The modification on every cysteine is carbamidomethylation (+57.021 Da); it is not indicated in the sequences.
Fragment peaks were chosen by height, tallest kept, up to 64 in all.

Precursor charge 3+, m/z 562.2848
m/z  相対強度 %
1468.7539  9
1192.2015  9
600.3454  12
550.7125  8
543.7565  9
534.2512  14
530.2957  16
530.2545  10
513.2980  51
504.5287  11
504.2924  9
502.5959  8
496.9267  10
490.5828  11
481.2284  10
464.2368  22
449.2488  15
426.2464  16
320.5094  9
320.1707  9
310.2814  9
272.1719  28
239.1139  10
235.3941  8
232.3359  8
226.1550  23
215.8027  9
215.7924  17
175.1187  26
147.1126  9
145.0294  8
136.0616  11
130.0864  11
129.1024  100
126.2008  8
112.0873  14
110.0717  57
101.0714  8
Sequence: not identified
Precursor neutral mass: 1683.833 Da

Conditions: The specimen is from Homo sapiens. MS used: Q Exactive HF.